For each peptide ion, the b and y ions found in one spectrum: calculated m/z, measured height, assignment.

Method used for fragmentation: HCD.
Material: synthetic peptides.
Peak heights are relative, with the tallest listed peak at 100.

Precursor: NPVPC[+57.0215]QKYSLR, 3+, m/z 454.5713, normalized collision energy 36
175.119 32 y1
212.103 10 b2
288.203 4 y2
311.171 5 b3
333.700 3 y5^2+
375.235 59 y3
397.730 3 y6^2+
477.745 42 y7^2+
526.271 100 y8^2+
538.298 95 y4
575.805 4 y9^2+
666.393 44 y5
794.452 45 y6
954.483 42 y7
1051.535 12 y8

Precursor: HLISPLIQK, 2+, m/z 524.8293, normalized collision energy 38
147.113 20 y1
251.150 100 b2
274.663 4 b5^2+
275.171 24 y2
364.234 29 b3
388.255 18 y3
451.266 40 b4
501.340 3 y4
548.319 11 b5
598.392 31 y5
661.403 53 b6
685.424 15 y6
774.487 9 b7
798.508 13 y7
911.592 8 y8

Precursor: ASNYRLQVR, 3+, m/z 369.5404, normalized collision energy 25
159.076 7 b2
175.119 4 y1
258.169 1 y4^2+
273.119 1 b3
274.187 2 y2
296.646 1 b5^2+
336.219 2 y5^2+
402.246 2 y3
417.751 15 y6^2+
466.751 4 b8^2+
474.772 73 y7^2+
515.330 3 y4
518.288 100 y8^2+
592.284 1 b5

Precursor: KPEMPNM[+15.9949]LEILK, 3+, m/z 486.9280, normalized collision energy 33
147.113 100 y1
187.144 9 y3^2+
226.155 29 b2
260.197 100 y2
308.207 4 y5^2+
349.171 7 b6^2+
355.198 25 b3
373.281 38 y3
422.688 13 b7^2+
486.238 40 b4
502.324 88 y4
583.291 4 b5
615.408 66 y5
697.334 30 b6
762.443 12 y6
844.369 16 b7
876.486 5 y7

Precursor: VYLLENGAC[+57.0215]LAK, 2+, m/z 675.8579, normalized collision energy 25
147.113 12 y1
218.150 9 y2
263.139 96 b2
331.234 4 y3
376.223 61 b3
431.708 2 y8^2+
488.250 11 y9^2+
489.307 9 b4
491.265 10 y4
544.792 26 y10^2+
562.302 4 y5
618.350 6 b5
619.323 22 y6
626.324 13 y11^2+
733.366 43 y7
862.409 82 y8
975.493 100 y9
1088.577 76 y10
1204.603 3 b11
1251.640 6 y11

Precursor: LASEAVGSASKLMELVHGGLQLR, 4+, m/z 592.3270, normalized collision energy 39
175.119 43 y1
185.128 63 b2
288.203 5 y2
390.727 60 y7^2+
416.262 5 y3
440.262 10 y8^2+
551.315 4 y15^3+
561.325 9 y10^2+
575.306 6 b17^3+
580.326 5 y16^3+
586.367 14 y5
599.333 18 y17^3+
626.845 13 y11^2+
632.356 12 y18^3+
643.389 100 y6
656.035 9 y19^3+
683.387 15 y12^2+
731.396 5 b22^3+
747.435 12 y13^2+
780.448 88 y7
790.951 16 y14^2+
826.469 8 y15^2+
879.516 28 y8
898.496 31 y17^2+
948.030 7 y18^2+
992.600 18 y9
1121.643 22 y10
1252.683 22 y11
1365.767 19 y12

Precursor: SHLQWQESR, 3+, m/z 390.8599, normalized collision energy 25
175.119 6 y1
225.098 25 b2
260.130 1 y4^2+
262.151 26 y2
326.664 10 b5^2+
338.182 22 b3
353.169 3 y5^2+
390.693 3 b6^2+
391.194 100 y3
455.214 1 b7^2+
466.241 45 b4
519.252 27 y4
652.320 10 b5
705.331 4 y5
780.379 1 b6

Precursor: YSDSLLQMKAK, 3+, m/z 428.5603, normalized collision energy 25
147.113 13 y1
218.150 8 y2
251.103 12 b2
303.176 2 y5^2+
346.245 5 y3
359.718 5 y6^2+
366.130 2 b3
416.260 7 y7^2+
453.162 3 b4
459.776 26 y8^2+
477.285 19 y4
517.289 50 y9^2+
560.805 100 y10^2+
566.246 5 b5
605.344 23 y5
679.330 3 b6
718.428 27 y6
831.512 6 y7
918.544 6 y8

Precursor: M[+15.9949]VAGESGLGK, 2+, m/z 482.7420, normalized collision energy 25
147.113 2 y1
204.134 8 y2
247.111 36 b2
317.218 1 y3
318.148 25 b3
359.690 2 y8^2+
374.240 4 y4
375.170 1 b4
409.224 1 y9^2+
461.272 11 y5
504.212 2 b5
590.314 4 y6
591.244 1 b6
647.336 42 y7
718.373 100 y8
761.350 1 b8
817.441 6 y9

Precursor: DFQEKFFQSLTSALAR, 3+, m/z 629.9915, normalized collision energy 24
175.119 2 y1
246.156 3 y2
263.103 12 b2
309.682 6 y6^2+
359.240 11 y3
366.224 2 y7^2+
391.161 5 b3
430.277 14 y4
471.721 3 b7^2+
473.769 3 y9^2+
517.309 38 y5
520.204 4 b4
535.751 5 b8^2+
579.267 14 b9^2+
618.357 100 y6
635.809 3 b10^2+
648.299 3 b5
684.885 4 y12^2+
686.333 10 b11^2+
729.849 1 b12^2+
731.441 13 y7
749.407 10 y13^2+
795.367 7 b6
813.436 18 y14^2+
818.473 26 y8
942.436 10 b7
946.532 2 y9
1070.494 6 b8
1157.526 9 b9
1270.610 1 b10

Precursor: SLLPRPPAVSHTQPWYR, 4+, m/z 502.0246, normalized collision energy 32
175.119 8 y1
201.123 50 b2
311.161 4 y4^2+
314.207 5 b3
338.182 3 y2
375.190 1 y5^2+
494.243 6 y7^2+
524.262 3 y3
532.279 1 y13^3+
537.759 5 y8^2+
564.630 100 y14^3+
587.294 1 y9^2+
602.325 67 y15^3+
621.314 50 y4
622.812 1 y10^2+
640.020 3 y16^3+
671.339 3 y11^2+
719.865 12 y12^2+
749.373 16 y5
797.916 1 y13^2+
846.442 3 y14^2+
850.421 24 y6
987.480 3 y7
1074.512 3 y8

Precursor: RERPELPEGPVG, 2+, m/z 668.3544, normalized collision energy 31
272.160 3 y3
439.746 5 b7^2+
442.252 4 b3
504.267 11 b8^2+
532.778 6 b9^2+
555.277 7 y6
581.304 7 b10^2+
630.838 3 b11^2+
668.347 100 b5
668.361 100 y7

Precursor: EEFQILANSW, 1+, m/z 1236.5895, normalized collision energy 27
205.097 2 y1
259.092 17 b2
292.129 7 y2
406.161 21 b3
477.209 7 y4
534.219 78 b4
590.293 23 y5
647.304 100 b5
703.377 13 y6
760.388 46 b6
831.425 39 b7
831.436 39 y7
945.468 9 b8
978.504 1 y8
1032.500 17 b9